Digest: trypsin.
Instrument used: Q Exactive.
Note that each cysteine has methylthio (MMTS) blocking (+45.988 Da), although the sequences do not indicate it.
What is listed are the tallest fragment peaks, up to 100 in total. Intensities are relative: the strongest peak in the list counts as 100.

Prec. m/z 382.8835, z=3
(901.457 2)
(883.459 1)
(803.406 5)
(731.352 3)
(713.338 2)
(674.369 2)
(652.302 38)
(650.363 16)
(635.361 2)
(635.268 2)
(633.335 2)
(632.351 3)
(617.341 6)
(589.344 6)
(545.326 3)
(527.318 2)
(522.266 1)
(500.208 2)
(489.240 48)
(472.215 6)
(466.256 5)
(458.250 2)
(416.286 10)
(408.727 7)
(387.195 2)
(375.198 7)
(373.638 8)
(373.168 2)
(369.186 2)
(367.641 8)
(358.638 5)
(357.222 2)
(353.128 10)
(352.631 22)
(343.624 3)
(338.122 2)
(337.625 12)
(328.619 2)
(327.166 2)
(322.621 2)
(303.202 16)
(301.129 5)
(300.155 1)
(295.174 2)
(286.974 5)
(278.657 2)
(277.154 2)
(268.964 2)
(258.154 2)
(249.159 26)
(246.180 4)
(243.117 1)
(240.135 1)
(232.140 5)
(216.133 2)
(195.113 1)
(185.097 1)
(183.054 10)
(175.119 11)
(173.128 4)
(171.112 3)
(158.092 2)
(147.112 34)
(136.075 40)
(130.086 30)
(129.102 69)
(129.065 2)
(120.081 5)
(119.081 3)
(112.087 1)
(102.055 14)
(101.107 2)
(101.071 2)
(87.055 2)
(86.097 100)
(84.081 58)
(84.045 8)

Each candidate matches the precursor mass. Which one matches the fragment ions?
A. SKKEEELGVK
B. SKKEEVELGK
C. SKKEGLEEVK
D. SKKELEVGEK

SKKEEELGVK, candidate A. Count the b and y ions that match: 11 for A, 6 for B, 8 for C and 5 for D.

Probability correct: 0.99
Interpreted peaks: imm E-H2O (84.045) | imm K-NH3 (84.081) | imm L/I (86.097) | imm K (101.107) | imm E (102.055) | y1-H2O (129.102) | y1-NH3 (130.086) | y1 (147.112) | b2 (216.133) | y2 (246.180) | ELG internal (300.155) | y3 (303.202) | y4 (416.286) | y8^2 (466.256) | y5-H2O (527.318) | y5 (545.326) | y6 (674.369) | b6-H2O (713.338) | b6 (731.352) | y7 (803.406) | b8 (901.457)